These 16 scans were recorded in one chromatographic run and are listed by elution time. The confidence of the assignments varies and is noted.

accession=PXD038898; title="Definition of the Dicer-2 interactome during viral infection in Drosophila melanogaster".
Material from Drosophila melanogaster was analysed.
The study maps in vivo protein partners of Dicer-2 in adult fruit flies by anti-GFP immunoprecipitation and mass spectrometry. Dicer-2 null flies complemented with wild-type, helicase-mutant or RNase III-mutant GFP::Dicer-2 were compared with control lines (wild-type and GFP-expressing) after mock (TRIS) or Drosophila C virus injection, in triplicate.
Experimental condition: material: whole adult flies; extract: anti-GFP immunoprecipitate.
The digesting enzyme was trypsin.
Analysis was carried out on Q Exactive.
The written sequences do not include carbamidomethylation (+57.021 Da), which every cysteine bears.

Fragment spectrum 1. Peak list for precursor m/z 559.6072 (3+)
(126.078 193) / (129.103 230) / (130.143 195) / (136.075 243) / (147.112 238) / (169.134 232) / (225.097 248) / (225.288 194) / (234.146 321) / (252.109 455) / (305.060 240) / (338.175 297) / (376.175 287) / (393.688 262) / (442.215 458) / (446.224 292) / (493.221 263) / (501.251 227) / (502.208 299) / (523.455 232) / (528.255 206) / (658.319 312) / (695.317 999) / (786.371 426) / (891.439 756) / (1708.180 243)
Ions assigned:
y1: 147.112
y2: 234.146
y5: 493.221
y7: 695.317
y9: 891.439
y9^2: 446.224
b5: 658.319
b6: 786.371
b6^2: 393.688
b7^2: 442.215
y1-H2O: 129.103
y10-H2O^2: 501.251
Proposed peptides:
1. RKDEEQPVTTN[Deamidated]GSSK	90%

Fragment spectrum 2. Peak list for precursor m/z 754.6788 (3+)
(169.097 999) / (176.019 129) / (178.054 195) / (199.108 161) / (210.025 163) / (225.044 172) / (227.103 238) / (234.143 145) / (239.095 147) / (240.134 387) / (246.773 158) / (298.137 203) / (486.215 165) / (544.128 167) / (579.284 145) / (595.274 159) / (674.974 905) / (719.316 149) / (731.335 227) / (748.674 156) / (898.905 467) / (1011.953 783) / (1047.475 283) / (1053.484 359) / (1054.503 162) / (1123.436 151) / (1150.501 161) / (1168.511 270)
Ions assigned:
y2: 234.143
y5: 595.274
y5^2: 298.137
y10: 1053.484
y11: 1168.511
y18^2: 898.905
y20^2: 1011.953
y21^2: 1047.475
b2: 169.097
b3: 240.134
y11-H2O: 1150.501
prec-H2O^3: 748.674
int. PE-CO: 199.108
int. PE: 227.103
Proposed peptides:
1. APAPEAGDGKAEN[Deamidated]GSGEKMETSK	90%

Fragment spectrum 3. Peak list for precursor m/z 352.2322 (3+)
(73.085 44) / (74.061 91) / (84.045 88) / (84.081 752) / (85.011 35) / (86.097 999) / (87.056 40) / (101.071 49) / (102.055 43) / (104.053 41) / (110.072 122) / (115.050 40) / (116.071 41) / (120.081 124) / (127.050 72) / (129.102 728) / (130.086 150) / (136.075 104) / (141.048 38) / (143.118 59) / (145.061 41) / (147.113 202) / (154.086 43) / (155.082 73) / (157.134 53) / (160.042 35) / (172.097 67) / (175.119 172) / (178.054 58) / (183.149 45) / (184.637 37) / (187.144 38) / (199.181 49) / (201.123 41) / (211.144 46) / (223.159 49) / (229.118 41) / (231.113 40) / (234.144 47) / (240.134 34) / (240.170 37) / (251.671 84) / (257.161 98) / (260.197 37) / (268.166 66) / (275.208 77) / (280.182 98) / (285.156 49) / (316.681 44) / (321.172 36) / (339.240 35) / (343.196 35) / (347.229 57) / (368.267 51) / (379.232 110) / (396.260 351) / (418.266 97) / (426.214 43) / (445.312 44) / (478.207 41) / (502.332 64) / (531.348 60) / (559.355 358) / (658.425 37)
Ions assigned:
y1: 147.113
y1^2: 74.061
y2: 275.208
y4: 445.312
y4^2: 223.159
y5: 502.332
y5^2: 251.671
y6: 559.355
y6^2: 280.182
y7: 658.425
b4: 396.260
y1-H2O: 129.102
y1-NH3: 130.086
b4-NH3: 379.232
b6-NH3^2: 268.166
a4: 368.267
int. GG-CO: 87.056
int. GG: 115.050
int. GP: 155.082
int. PL-CO: 183.149
int. PL: 211.144
int. GGGI: 285.156
Imm-K-NH3: 84.081
Imm-L/I: 86.097
Proposed peptides:
1. KGPLVGGGIKK isolated at M+1	99%

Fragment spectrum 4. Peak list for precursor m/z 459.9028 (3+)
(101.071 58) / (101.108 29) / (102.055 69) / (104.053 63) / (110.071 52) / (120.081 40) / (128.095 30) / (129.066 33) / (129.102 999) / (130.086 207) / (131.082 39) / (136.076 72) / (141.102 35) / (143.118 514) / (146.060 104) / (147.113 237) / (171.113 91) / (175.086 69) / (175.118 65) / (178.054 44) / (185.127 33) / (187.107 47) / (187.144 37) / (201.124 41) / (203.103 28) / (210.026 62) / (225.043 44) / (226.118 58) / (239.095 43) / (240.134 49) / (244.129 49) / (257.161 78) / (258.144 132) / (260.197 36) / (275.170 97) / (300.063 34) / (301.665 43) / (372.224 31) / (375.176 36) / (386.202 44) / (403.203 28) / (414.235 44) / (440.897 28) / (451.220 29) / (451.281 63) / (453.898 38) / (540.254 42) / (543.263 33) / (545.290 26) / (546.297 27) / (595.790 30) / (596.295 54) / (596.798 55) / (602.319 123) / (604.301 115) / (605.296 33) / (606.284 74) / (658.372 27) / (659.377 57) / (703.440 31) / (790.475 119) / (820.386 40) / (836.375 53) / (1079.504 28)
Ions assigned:
y1: 147.113
y2: 275.170
y4: 606.284
y6: 836.375
y8: 1079.504
y8^2: 540.254
y9^2: 604.301
y9^3: 403.203
y10^3: 440.897
b2: 171.113
b4: 414.235
y1-H2O: 129.102
y1-NH3: 130.086
y2-H2O: 257.161
y2-NH3: 258.144
y3-H2O: 386.202
y9-NH3^2: 595.790
b3-H2O^2: 141.102
b9-H2O^2: 543.263
a2: 143.118
prec-H2O^3: 453.898
int. KDK: 372.224
Imm-Q: 101.071
Imm-K: 101.108
Imm-E: 102.055
Proposed peptides:
1. GLKDKTEW[Oxidation]EQK	40%

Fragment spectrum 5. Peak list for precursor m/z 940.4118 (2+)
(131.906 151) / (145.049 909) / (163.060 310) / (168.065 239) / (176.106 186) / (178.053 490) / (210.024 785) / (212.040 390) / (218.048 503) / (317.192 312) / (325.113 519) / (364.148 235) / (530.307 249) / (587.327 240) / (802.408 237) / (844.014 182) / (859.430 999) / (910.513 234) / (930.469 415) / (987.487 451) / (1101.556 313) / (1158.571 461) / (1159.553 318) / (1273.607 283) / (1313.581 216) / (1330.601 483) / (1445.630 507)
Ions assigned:
y3: 317.192
y6: 530.307
y7: 587.327
y9: 802.408
y10: 859.430
y11: 930.469
y12: 987.487
y13: 1101.556
y14: 1158.571
y15: 1273.607
y16: 1330.601
y17: 1445.630
b3: 364.148
y16-NH3: 1313.581
Proposed peptides:
1. FTDADGN[Deamidated]GNGAGSQGGGVAAR	75%
2. FTDADGNGN[Deamidated]GAGSQGGGVAAR	25%

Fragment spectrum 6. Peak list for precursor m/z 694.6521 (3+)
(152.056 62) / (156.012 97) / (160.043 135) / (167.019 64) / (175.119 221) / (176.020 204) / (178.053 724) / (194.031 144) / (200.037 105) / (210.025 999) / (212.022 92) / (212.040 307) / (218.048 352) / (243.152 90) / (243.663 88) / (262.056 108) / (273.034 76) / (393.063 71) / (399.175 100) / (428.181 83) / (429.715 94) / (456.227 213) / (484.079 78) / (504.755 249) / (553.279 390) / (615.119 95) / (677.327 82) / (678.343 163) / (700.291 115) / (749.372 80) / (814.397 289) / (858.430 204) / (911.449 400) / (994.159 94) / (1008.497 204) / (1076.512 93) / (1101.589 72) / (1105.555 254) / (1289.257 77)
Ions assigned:
y1: 175.119
y8: 814.397
y9: 911.449
y9^2: 456.227
y10: 1008.497
y10^2: 504.755
y11: 1105.555
y11^2: 553.279
int. PGASN[Deamidated]: 428.181
Proposed peptides:
1. GGYPGASN[Deamidated]GSQPPPPAGYGGHR	55%

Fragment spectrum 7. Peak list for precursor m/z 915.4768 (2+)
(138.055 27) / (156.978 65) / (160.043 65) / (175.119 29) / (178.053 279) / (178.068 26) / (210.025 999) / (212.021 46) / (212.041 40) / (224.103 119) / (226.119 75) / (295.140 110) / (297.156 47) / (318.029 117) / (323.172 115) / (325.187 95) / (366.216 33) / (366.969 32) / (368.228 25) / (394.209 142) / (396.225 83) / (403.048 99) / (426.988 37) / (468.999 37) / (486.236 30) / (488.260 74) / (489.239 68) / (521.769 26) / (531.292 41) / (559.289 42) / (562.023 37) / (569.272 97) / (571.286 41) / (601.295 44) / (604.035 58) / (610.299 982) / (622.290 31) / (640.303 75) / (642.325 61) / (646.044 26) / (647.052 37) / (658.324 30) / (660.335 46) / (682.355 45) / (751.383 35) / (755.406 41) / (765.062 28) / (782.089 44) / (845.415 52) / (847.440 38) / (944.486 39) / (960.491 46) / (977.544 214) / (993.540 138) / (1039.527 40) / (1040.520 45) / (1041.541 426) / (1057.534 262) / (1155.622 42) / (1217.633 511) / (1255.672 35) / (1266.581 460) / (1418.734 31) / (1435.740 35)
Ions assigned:
y5: 622.290
y7: 847.440
y8: 960.491
y9: 1057.534
b3: 297.156
b4: 396.225
b5: 559.289
b6: 660.335
y9-CH4SO: 993.540
y9-H2O: 1039.527
y9-NH3: 1040.520
b6-H2O: 642.325
b7-H2O: 755.406
a4: 368.228
a5: 531.292
Proposed peptides:
1. APQVYTIPP[Oxidation]PKEQM[Oxidation]AK	20%
2. APQVYTIP[Oxidation]PPKEQM[Oxidation]AK	15%

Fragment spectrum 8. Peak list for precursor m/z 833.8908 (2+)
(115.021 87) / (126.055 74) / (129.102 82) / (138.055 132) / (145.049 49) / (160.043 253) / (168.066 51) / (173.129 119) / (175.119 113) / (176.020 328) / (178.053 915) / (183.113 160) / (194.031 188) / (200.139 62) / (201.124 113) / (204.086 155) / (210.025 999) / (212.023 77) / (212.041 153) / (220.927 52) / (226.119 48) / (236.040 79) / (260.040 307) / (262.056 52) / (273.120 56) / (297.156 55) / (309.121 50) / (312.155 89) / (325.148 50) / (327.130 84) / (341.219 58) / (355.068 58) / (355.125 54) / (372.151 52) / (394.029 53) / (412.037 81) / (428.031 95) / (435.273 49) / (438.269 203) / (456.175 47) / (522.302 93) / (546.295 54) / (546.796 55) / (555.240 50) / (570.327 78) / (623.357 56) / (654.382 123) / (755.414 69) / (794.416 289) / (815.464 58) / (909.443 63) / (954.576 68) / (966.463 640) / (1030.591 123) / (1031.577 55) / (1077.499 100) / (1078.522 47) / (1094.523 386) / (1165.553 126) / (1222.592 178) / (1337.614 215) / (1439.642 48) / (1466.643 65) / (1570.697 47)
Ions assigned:
y1: 175.119
y3: 435.273
y4: 522.302
y5: 623.357
y7: 794.416
y8: 909.443
y9: 966.463
y10: 1094.523
y11: 1165.553
y12: 1222.592
y13: 1337.614
y14: 1466.643
b2: 201.124
y10-NH3: 1077.499
b2-H2O: 183.113
b3-H2O: 312.155
b6-H2O: 555.240
a2: 173.129
int. GNT: 273.120
int. N[Deamidated]GAQ: 372.151
Proposed peptides:
1. VTEN[Deamidated]GAQGDGNTSFLR	90%

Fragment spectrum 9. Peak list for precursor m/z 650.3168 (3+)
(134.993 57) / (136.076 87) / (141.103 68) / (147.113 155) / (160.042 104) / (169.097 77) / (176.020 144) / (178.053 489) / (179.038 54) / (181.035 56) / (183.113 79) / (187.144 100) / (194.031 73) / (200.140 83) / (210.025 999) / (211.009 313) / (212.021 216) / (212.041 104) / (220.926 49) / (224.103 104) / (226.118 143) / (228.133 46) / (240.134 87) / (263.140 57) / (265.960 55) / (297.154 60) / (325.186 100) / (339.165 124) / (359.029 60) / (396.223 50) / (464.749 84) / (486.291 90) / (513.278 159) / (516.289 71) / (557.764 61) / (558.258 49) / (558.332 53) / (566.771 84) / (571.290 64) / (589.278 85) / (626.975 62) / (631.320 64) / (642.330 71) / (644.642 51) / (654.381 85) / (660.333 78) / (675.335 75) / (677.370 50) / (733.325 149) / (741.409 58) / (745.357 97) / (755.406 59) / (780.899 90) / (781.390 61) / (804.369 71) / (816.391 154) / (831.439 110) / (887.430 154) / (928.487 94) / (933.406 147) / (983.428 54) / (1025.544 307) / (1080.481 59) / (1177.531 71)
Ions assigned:
y4: 516.289
y5: 631.320
y6: 745.357
y7: 816.391
y8: 887.430
b6: 733.325
b7: 804.369
b8: 933.406
b10^2: 566.771
b10-H2O^2: 557.764
b10-NH3^2: 558.258
Proposed peptides:
1. FRNEADAEKAANDLNNR isolated at M+1	99%

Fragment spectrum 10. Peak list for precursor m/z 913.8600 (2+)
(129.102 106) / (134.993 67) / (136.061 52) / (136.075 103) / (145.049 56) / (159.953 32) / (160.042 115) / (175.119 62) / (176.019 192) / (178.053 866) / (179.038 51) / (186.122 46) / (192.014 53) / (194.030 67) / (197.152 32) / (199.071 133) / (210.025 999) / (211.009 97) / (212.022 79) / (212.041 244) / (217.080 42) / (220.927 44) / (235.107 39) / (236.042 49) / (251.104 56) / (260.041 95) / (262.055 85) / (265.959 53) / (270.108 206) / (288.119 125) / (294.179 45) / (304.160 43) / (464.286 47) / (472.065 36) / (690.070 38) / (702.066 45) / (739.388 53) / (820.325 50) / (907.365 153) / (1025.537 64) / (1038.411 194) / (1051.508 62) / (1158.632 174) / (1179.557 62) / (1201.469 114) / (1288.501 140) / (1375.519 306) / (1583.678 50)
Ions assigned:
y1: 175.119
y2: 304.160
y6: 820.325
y7: 907.365
y8: 1038.411
y9: 1201.469
y10: 1288.501
y11: 1375.519
b2: 217.080
b3: 288.119
b2-H2O: 199.071
b3-H2O: 270.108
Imm-Y: 136.075
Proposed peptides:
1. DTAYSSYMSEEEEER isolated at M+1	99%

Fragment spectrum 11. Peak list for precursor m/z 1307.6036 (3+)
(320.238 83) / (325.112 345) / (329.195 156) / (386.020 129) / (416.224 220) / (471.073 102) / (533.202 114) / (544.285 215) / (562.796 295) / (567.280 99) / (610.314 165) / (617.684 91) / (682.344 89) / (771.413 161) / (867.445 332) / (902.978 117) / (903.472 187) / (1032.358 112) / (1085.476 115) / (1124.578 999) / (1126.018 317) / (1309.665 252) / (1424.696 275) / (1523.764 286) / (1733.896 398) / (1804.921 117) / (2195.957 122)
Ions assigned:
y3: 329.195
y4: 416.224
y5: 544.285
y7: 771.413
y10: 1124.578
y10^2: 562.796
y12: 1309.665
y13: 1424.696
y14: 1523.764
y16: 1733.896
y16^2: 867.445
y17: 1804.921
y17^2: 902.978
y17^2 isotope: 903.472
Proposed peptides:
1. DGEVEGEDAESSAQQQQQQAAPIVDGQPQQQVQSGPR isolated at M+1	85%

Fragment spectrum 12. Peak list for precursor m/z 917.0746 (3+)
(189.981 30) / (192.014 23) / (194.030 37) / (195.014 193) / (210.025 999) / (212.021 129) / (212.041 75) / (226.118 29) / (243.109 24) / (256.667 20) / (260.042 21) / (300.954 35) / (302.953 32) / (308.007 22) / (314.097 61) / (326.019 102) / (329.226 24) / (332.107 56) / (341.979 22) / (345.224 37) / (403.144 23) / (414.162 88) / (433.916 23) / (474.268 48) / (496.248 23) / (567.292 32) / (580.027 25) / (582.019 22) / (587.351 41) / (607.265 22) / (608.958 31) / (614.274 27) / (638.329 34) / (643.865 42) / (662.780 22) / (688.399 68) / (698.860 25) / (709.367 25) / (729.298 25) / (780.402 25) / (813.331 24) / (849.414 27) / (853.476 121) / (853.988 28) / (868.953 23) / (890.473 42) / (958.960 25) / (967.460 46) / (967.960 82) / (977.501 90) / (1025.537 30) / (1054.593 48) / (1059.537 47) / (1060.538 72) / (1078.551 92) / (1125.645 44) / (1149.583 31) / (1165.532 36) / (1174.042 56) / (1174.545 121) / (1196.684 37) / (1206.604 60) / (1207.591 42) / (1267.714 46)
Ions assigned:
y3: 345.224
y4: 474.268
y5: 587.351
y6: 688.399
y7: 890.473
y8: 977.501
y9: 1078.551
y10: 1149.583
y11: 1206.604
y18^2: 967.460
y22^2: 1174.042
b3: 332.107
b4: 403.144
y9-H2O: 1060.538
y18-NH3^2: 958.960
y22-NH3^2: 1165.532
b3-H2O: 314.097
int. NGA: 243.109
int. PNSD: 414.162
int. PKDSGE: 614.274
y18^2 isotope: 967.960
y22^2 isotope: 1174.545
Proposed peptides:
1. ESDAPNSDPKDSGENGATSW[Oxidation]TLEGLR	40%

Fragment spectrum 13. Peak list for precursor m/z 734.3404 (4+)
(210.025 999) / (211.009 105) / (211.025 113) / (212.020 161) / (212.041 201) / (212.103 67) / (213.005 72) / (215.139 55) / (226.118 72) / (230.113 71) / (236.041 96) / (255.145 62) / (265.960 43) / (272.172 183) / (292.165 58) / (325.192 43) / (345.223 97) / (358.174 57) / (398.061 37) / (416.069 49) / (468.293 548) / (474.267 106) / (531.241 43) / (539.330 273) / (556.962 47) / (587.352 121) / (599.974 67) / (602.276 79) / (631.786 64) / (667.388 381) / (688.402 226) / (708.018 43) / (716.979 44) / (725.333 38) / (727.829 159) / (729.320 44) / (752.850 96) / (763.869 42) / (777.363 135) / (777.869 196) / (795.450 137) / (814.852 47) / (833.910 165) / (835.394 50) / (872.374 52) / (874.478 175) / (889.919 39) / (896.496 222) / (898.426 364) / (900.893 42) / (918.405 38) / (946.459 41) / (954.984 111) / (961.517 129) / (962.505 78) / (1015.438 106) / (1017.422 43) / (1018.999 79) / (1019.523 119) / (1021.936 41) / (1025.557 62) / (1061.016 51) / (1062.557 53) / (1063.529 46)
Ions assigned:
y3: 345.223
y4: 474.267
y5: 587.352
y6: 688.402
y7: 874.478
y8: 961.517
y9: 1062.557
b5: 531.241
b6: 602.276
b10: 1015.438
b16^2: 814.852
b17^2: 872.374
b18^2: 900.893
b21-NH3^2: 1021.936
Proposed peptides:
1. AKESDAPNSDPKDSGEN[Deamidated]GATSWTLEGLR isolated at M+1	90%

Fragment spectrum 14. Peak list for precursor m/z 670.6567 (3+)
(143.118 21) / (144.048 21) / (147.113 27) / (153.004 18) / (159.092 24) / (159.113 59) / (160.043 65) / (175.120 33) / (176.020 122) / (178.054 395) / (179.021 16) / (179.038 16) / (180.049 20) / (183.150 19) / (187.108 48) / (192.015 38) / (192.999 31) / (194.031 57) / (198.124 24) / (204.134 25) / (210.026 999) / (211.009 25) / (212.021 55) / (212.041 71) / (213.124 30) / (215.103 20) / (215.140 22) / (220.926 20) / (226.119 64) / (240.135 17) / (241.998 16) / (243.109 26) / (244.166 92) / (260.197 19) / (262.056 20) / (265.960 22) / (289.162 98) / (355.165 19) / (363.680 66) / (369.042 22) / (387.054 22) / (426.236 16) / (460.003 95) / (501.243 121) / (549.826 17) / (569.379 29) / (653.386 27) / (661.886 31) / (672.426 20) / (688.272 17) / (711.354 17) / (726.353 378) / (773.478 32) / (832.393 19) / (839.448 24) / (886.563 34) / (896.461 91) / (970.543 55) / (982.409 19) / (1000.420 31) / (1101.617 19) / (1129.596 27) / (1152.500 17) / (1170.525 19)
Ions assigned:
y1: 175.120
y2: 289.162
y4: 501.243
y6: 726.353
y6^2: 363.680
y7: 839.448
y8: 896.461
b2: 243.109
b6: 688.272
b10: 1000.420
b12: 1170.525
y6-NH3^2: 355.165
b10-H2O: 982.409
b12-H2O: 1152.500
int. PTGGI: 426.236
Imm-W: 159.092
Proposed peptides:
1. NQGDWSPTGGIGLPQPDNR isolated at M+1	99%

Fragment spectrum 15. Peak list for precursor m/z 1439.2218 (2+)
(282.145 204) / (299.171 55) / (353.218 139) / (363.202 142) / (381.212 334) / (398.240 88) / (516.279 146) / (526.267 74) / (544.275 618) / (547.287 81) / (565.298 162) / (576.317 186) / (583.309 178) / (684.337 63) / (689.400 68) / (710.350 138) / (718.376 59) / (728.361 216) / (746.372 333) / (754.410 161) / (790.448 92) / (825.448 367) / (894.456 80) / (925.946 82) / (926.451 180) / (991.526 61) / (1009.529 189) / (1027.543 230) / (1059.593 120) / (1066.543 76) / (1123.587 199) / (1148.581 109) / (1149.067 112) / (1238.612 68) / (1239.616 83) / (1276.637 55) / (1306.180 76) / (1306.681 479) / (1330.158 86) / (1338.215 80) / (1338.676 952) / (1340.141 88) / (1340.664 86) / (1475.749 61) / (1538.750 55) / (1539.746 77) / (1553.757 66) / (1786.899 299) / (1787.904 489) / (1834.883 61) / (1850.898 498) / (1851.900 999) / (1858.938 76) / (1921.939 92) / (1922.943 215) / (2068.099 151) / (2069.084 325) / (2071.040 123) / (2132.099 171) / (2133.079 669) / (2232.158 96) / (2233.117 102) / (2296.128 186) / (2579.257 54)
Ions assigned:
y5: 576.317
y6: 689.400
y7: 790.448
y10: 1123.587
y12: 1338.676
y14: 1538.750
y18: 1850.898
y18^2: 925.946
y19: 1921.939
y21^2: 1066.543
b6: 583.309
b7: 746.372
b10: 1027.543
y10-CH4SO: 1059.593
y18-CH4SO: 1786.899
b3-H2O: 282.145
b6-H2O: 565.298
b7-H2O: 728.361
b10-H2O: 1009.529
a7: 718.376
int. PPSV: 381.212
int. PPSVY: 544.275
y18^2 isotope: 926.451
y14 isotope: 1539.746
y18-CH4SO isotope: 1787.904
y18 isotope: 1851.900
Proposed peptides:
1. TTPPSVYPLAPGSAAQ[Deamidated]TNSM[Oxidation]VTLGCLVK	50%
2. TTPPSVYPLAPGSAAQTN[Deamidated]SM[Oxidation]VTLGCLVK	35%

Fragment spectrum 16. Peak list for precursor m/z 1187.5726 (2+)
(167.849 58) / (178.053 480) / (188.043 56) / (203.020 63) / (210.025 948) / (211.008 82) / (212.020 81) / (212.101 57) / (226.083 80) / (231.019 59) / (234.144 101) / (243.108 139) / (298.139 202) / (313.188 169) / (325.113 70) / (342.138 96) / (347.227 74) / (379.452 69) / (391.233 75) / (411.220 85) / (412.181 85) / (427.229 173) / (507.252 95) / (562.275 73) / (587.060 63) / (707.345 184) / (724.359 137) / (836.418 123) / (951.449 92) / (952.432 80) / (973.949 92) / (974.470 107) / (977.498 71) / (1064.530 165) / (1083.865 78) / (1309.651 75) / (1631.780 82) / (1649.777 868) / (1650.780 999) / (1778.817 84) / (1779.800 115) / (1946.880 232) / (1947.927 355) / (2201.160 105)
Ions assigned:
y2: 234.144
y3: 347.227
y7: 836.418
y8: 951.449
y9: 1064.530
y14: 1649.777
y15: 1778.817
y17: 1946.880
y17^2: 973.949
b3: 313.188
b4: 427.229
b7: 724.359
y14-H2O: 1631.780
b5-NH3: 507.252
b7-NH3: 707.345
int. PAE: 298.139
int. NPAE: 412.181
y14 isotope: 1650.780
Proposed peptides:
1. LAQNPAEPDEMLLDECSLLSK isolated at M+1	90%